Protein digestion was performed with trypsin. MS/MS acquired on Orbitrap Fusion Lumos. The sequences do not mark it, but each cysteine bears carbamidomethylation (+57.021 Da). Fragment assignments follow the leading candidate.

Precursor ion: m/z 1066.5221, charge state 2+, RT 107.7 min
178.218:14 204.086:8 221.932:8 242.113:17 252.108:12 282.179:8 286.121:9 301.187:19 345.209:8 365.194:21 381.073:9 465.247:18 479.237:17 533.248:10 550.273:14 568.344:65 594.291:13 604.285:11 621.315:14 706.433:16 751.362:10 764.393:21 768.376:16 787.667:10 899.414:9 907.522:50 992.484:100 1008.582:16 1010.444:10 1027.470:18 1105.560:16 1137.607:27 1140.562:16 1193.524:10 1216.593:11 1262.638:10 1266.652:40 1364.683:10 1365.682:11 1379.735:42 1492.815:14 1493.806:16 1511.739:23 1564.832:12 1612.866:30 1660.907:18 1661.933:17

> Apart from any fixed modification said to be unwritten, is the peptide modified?
Nope.

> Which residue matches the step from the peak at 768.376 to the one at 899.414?
The gap comes to 131.038. The residue that fits is methionine (M), residue mass 131.040.

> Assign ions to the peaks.
465.247  y4
594.291  y5 +E
764.393  y7 +GL
992.484  y9 +PM
1105.560  y10 +I
1364.683  y12 +MQ
1511.739  y13 +F
365.194  b3 +LNH
479.237  b4 +N
550.273  b5 +A
621.315  b6 +A
768.376  b7 +F
899.414  b8 +M
1027.470  b9 +Q
1140.562  b10 +I
1216.593  y11-NH3
533.248  b5-NH3
604.285  b6-NH3
751.362  b7-NH3
1010.444  b9-NH3
252.108  internal-NH
286.121  internal-PMG
1365.682  y12 13C

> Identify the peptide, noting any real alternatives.
LNHNAAFMQIPMGLEGNFK, 99%

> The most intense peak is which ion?
At m/z 992.484: y9, corresponding to the last 9 residues (PMGLEGNFK), charge 1+.

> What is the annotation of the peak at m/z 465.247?
You are looking at y4 at m/z 465.247, which corresponds to the last 4 residues (GNFK), charge 1+.

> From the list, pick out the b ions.
b3, b4, b5, b6, b7, b8, b9 and b10.